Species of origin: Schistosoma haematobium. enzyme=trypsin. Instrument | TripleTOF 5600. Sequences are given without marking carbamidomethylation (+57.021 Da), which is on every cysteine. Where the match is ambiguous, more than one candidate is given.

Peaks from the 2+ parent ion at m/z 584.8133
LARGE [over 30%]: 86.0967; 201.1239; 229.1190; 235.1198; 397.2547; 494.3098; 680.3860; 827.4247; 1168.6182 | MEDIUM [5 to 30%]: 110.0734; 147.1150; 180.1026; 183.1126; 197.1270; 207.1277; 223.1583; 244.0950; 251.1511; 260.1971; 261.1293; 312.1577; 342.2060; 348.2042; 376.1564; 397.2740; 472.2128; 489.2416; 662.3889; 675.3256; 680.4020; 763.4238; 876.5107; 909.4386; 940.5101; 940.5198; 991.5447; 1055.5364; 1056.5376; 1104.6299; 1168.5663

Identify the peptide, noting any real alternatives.
#1 LDLM(+15.99)WPHLK | 99%

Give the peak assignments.
immonium L/I: 86.0967
immonium H: 110.0734
y(1): 147.1150
a(2): 201.1239
HL-CO internal: 223.1583
b(2): 229.1190
PH internal: 235.1198
HL internal: 251.1511
y(2): 260.1971
LM(+15.99) internal: 261.1293
b(3): 342.2060
PHL internal: 348.2042
DLM(+15.99) internal: 376.1564
y(3): 397.2547
b(4): 489.2416
y(4): 494.3098
b(5): 675.3256
y(5): 680.3860
y(6)-CH4SO: 763.4238
y(6): 827.4247
y(7)-CH4SO: 876.5107
b(7): 909.4386
y(7): 940.5101
y(8)-CH4SO: 991.5447
y(8): 1055.5364
p: 1168.6182

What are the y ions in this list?
y1, y2, y3, y4, y5, y6, y7 and y8.